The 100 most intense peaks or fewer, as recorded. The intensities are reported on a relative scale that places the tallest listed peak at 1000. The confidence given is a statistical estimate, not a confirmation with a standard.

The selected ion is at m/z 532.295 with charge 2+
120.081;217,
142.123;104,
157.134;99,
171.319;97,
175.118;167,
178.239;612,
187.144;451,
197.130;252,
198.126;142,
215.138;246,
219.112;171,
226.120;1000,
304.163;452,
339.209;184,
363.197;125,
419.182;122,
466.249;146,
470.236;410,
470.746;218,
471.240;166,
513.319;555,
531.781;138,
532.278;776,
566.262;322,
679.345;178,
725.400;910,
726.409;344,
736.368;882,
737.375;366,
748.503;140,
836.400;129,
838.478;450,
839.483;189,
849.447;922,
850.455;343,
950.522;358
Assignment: LTLGLFDER
Confidence: 0.99
Calculated mass: 1062.5710 Da
Intensity explained: 40%
Backbone bonds with an ion: 7 of 8
Protein: Uncharacterized protein (I4F81_002302, A0ACC3BQ15)
Protein positions: 151-159
Annotated peaks: 120.081 is imm(F) | 175.118 is y1 | 187.144 is a2 | 197.130 is b2-18 | 215.138 is b2 | 304.163 is y2 | 419.182 is y3 | 566.262 is y4 | 679.345 is y5 | 736.368 is y6 | 737.375 is y6 isotope | 849.447 is y7 | 850.455 is y7 isotope

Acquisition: organism=Pyropia haitanensis. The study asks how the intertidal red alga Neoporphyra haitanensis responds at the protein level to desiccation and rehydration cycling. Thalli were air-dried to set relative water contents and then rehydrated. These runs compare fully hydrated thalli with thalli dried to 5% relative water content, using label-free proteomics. The protein sample was treated with trypsin for digestion. Instrument: Orbitrap Fusion Lumos (fragmentation by HCD).